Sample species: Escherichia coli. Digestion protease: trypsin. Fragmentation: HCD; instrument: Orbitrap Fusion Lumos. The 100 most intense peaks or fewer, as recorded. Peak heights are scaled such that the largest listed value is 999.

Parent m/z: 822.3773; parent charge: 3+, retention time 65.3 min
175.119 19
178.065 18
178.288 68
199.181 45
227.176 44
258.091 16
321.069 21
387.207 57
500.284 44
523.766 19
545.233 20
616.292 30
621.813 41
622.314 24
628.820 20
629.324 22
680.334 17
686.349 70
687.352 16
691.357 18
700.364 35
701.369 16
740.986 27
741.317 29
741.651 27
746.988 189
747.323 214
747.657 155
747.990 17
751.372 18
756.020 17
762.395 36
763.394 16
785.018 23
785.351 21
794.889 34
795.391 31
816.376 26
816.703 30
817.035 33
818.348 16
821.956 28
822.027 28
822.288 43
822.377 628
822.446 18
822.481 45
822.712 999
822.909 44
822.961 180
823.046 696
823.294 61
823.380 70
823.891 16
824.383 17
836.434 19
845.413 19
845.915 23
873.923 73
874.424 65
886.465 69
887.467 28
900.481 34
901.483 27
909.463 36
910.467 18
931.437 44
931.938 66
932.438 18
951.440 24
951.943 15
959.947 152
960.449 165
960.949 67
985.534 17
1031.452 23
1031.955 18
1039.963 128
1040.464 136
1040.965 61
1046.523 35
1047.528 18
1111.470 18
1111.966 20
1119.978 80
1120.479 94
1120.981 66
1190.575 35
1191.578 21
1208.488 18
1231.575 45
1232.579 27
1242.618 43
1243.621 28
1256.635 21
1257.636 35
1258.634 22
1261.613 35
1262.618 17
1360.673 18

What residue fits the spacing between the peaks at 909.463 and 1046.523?
Here the gap is 137.060, a match for histidine (H) with its residue mass of 137.059.

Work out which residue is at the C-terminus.
Arginine [R].

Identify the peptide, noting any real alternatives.
ILC[+57.0215]C[+57.0215]GN[+0.9840]GTSAANAQHFAASMINR
ID confidence: 0.99

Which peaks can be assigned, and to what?
175.119 (y1), 199.181 (a2), 227.176 (b2), 321.069 (internal-C[+57.0215]C[+57.0215]), 387.207 (b3), 523.766 (y9^2), 680.334 (y12^2), 691.357 (y6), 746.988 (y21^3), 747.323 (y21^3 M+1), 747.657 (y21^3 M+2), 747.990 (y21^3 M+3), 751.372 (y14^2), 762.395 (y7), 763.394 (y7 M+1), 794.889 (y15^2), 795.391 (y15^2 M+1), 816.376 (precursor-H2O^3), 822.377 (precursor^3), 822.712 (precursor^3 M+1), 823.046 (precursor^3 M+2), 823.380 (precursor^3 M+3), 845.413 (y16^2), 845.915 (y16^2 M+1), 873.923 (y17^2), 874.424 (y17^2 M+1), 909.463 (y8), 910.467 (y8 M+1), 931.437 (y18^2), 931.938 (y18^2 M+1), 932.438 (y18^2 M+2), 951.440 (y19-NH3^2), 951.943 (y19-NH3^2 M+1), 959.947 (y19^2), 960.449 (y19^2 M+1), 960.949 (y19^2 M+2), 1031.452 (y20-NH3^2), 1031.955 (y20-NH3^2 M+1), 1039.963 (y20^2), 1040.464 (y20^2 M+1), 1040.965 (y20^2 M+2), 1046.523 (y9), 1047.528 (y9 M+1), 1111.470 (y21-NH3^2), 1111.966 (y21-NH3^2 M+1), 1119.978 (y21^2), 1120.479 (y21^2 M+1), 1120.981 (y21^2 M+2)